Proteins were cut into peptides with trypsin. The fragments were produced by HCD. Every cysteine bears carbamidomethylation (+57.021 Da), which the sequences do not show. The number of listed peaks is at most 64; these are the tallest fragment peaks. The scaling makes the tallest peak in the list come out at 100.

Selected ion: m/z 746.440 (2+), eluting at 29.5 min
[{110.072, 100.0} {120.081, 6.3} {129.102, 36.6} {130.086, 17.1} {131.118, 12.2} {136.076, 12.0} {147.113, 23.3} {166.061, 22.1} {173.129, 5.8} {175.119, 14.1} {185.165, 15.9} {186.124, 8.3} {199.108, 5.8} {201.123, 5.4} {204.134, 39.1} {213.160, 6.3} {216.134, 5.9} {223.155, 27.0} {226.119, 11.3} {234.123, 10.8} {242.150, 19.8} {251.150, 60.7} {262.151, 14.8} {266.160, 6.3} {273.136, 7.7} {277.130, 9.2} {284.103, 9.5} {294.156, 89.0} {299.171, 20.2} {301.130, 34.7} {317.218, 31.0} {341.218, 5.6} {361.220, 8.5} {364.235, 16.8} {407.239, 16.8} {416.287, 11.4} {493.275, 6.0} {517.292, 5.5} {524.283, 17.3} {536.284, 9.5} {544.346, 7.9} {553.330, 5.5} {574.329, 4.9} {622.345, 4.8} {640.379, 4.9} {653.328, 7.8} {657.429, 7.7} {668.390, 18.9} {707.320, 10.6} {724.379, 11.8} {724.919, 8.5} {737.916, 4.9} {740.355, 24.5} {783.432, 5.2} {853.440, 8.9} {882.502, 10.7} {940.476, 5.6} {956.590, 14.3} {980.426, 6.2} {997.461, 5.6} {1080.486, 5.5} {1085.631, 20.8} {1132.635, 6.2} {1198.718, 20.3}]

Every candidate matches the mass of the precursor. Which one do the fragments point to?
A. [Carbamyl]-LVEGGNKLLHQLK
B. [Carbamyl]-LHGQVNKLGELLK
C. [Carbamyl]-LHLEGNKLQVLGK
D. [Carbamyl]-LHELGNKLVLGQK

Answer: C ([Carbamyl]-LHLEGNKLQVLGK).

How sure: 90%
Fragment matches:
m/z 110.072: immonium H
m/z 129.102: a1
m/z 130.086: y1-NH3
m/z 147.113: y1
m/z 185.165: int. VL-CO
m/z 186.124: y2-H2O
m/z 204.134: y2
m/z 213.160: int. VL
m/z 223.155: int. HL-CO
m/z 242.150: int. LQ
m/z 251.150: int. HL
m/z 266.160: a2
m/z 294.156: b2
m/z 317.218: y3
m/z 341.218: int. LQV
m/z 407.239: b3
m/z 416.287: y4
m/z 536.284: b4
m/z 544.346: y5
m/z 657.429: y6
m/z 668.390: y12++
m/z 737.916: precursor-NH3++
m/z 956.590: y9
m/z 1085.631: y10
m/z 1198.718: y11